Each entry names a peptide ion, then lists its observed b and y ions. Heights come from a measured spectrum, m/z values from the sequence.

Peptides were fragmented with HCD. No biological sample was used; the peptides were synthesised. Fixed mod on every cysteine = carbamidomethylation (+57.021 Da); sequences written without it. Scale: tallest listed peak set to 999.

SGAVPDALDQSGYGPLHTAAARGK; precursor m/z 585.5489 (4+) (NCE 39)
145.061  410 (b2+)
147.113  60 (y1+)
204.134  40 (y2+)
216.098  999 (b3+)
315.166  170 (b4+)
360.235  40 (y3+)
406.230  200 (y8++)
412.219  10 (b5+)
431.272  60 (y4+)
462.772  30 (y9++)
502.310  170 (y5+)
511.299  130 (y10++)
527.246  30 (b6+)
539.809  340 (y11++)
573.347  310 (y6+)
598.283  120 (b7+)
621.341  130 (y12++)
649.852  240 (y13++)
674.394  609 (y7+)
675.676  10 (y20+++)
693.368  250 (y14++)
711.367  20 (b8+)
757.397  40 (y15++)
811.453  380 (y8+)
814.911  90 (y16++)
826.394  20 (b9+)
871.453  30 (y17++)
906.971  30 (y18++)
924.537  80 (y9+)
964.485  30 (y19++)
1021.590  110 (y10+)
1078.612  160 (y11+)
1241.675  20 (y12+)
1385.728  40 (y14+)

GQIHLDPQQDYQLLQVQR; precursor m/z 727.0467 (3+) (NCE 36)
175.119  380 (y1+)
186.087  140 (b2+)
299.171  70 (b3+)
303.178  190 (y2+)
332.674  40 (b6++)
381.201  40 (b7++)
402.246  310 (y3+)
436.230  230 (b4+)
445.230  40 (b8++)
530.305  500 (y4+)
549.314  210 (b5+)
566.773  80 (b10++)
643.389  849 (y5+)
648.304  60 (b11++)
664.341  999 (b6+)
712.334  40 (b12++)
756.473  729 (y6+)
761.394  40 (b7+)
884.531  400 (y7+)
889.453  220 (b8+)
1047.595  220 (y8+)
1132.538  170 (b10+)
1162.621  150 (y9+)
1290.680  50 (y10+)
1295.601  60 (b11+)

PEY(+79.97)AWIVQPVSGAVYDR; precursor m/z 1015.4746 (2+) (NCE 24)
175.119  80 (y1+)
290.146  30 (y2+)
453.209  70 (y3+)
470.132  240 (b3+)
541.169  270 (b4+)
552.278  50 (y4+)
680.336  80 (y6+)
727.249  320 (b5+)
767.368  140 (y7+)
840.333  390 (b6+)
939.401  370 (b7+)
963.489  999 (y9+)
1067.460  400 (b8+)
1091.548  549 (y10+)
1190.616  450 (y11+)
1263.581  50 (b10+)
1303.700  220 (y12+)
1478.672  20 (b13+)
1489.780  90 (y13+)
1560.817  20 (y14+)

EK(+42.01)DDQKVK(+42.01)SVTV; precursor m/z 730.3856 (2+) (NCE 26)
219.134  999 (y2+)
528.272  360 (b8++)
571.788  390 (b9++)
575.340  230 (y5+)
621.322  90 (b10++)
671.846  390 (b11++)
885.431  500 (b7+)
1055.537  500 (b8+)
1142.569  240 (b9+)
1241.637  460 (b10+)

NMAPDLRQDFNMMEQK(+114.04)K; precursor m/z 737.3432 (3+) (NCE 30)
147.113  120 (y1+)
246.091  849 (b2+)
317.128  480 (b3+)
389.251  300 (y2+)
517.309  100 (y3+)
646.352  190 (y4+)
777.392  220 (y5+)
841.411  619 (y12++)
898.925  70 (y13++)
908.433  130 (y6+)
926.451  70 (b8+)
947.451  999 (y14++)
982.969  579 (y15++)
1022.476  90 (y7+)
1169.544  50 (y8+)
1188.547  50 (b10+)

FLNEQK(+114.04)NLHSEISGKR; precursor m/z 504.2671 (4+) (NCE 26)
175.119  10 (y1+)
261.160  90 (b2+)
280.679  10 (y5++)
360.235  20 (y3+)
375.203  20 (b3+)
388.717  10 (y7++)
447.267  40 (y4+)
457.246  50 (y8++)
461.588  20 (y11+++)
485.572  10 (b11+++)
504.274  999 (y12+++)
513.788  20 (y9++)
547.289  70 (y13+++)
551.288  10 (b8++)
560.352  10 (y5+)
570.810  60 (y10++)
585.303  659 (y14+++)
622.998  160 (y15+++)
663.333  50 (b10++)
689.394  10 (y6+)
691.879  50 (y11++)
727.855  20 (b11++)
755.908  50 (y12++)
776.426  20 (y7+)
820.429  20 (y13++)

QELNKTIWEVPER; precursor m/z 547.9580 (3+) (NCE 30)
175.119  170 (y1+)
201.111  90 (y3++)
250.645  20 (y4++)
258.108  80 (b2+)
304.162  40 (y2+)
371.193  60 (b3+)
401.214  999 (y3+)
408.206  90 (y6++)
414.235  10 (b7++)
500.283  729 (y4+)
515.272  10 (y8++)
571.796  10 (b9++)
613.330  50 (b5+)
629.325  969 (y5+)
692.883  20 (y11++)
714.378  50 (b6+)
757.404  10 (y12++)
815.405  979 (y6+)
827.462  60 (b7+)
928.489  60 (y7+)
1029.536  50 (y8+)